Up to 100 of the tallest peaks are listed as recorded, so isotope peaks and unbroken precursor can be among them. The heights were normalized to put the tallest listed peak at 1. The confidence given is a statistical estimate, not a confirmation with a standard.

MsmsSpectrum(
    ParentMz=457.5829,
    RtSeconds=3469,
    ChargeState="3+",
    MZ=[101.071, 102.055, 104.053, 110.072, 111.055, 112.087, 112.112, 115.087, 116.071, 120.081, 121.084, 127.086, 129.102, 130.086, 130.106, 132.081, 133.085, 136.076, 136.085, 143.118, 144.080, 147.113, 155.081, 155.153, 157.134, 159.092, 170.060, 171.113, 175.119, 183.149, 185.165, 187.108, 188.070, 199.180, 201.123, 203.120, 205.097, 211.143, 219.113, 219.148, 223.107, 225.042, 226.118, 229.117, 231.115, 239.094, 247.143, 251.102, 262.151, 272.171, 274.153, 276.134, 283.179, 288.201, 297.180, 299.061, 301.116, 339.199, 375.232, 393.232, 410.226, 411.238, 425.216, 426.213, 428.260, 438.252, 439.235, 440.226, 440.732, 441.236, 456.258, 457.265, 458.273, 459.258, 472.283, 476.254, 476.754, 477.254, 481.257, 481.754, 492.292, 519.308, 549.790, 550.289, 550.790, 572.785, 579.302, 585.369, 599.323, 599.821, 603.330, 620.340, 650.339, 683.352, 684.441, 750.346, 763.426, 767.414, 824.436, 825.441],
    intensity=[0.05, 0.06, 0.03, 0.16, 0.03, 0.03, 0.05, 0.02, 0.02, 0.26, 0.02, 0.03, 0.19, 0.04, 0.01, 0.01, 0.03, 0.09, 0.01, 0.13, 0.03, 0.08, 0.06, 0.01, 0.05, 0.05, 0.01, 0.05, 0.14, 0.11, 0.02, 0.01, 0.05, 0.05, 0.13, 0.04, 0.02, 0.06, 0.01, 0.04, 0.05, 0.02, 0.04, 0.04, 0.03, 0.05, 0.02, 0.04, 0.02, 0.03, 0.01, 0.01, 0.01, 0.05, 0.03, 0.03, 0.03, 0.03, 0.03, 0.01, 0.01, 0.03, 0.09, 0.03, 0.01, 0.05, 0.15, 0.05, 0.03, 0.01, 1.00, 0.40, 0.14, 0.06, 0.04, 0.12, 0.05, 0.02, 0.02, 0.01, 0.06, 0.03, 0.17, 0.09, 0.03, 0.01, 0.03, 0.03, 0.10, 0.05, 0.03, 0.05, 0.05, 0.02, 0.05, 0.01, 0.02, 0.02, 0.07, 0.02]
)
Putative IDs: {"[Delta:H(2)C(2)]-LAQAHGFQGFLR": "85%", "something unlisted": "15%"}
Mods: an acetaldehyde adduct on the N-terminus
Calculated monoisotopic mass: 1369.7255 Da
Error: +1.0 ppm
Intensity explained: 21%
Explained peaks: 101.07 = Imm-Q, 110.07 = Imm-H, 112.09 = Imm-R-NH3, 112.11 = a1, 120.08 = Imm-F, 121.08 = Imm-F isotope, 175.12 = y1, 183.15 = a2, 211.14 = b2, 274.15 = b5++, 288.20 = y2, 339.20 = b3, 440.23 = b8++, 440.73 = b8++ isotope, 441.24 = b8++ 2nd isotope, 481.26 = y8++, 492.29 = y4, 603.33 = y5-NH3, 620.34 = y5, 767.41 = y6, 824.44 = y7, 825.44 = y7 isotope

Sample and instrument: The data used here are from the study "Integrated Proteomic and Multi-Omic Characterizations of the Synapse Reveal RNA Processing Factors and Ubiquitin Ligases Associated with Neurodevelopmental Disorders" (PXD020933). Species in the dataset: Homo sapiens and Mus musculus. Conditions of this sample: strain: hiPSC-derived induced neurons; material: induced neurons; time: 3 weeks; extract: postsynaptic density fraction. Protease used: trypsin. Run on Q Exactive, fragmented with HCD.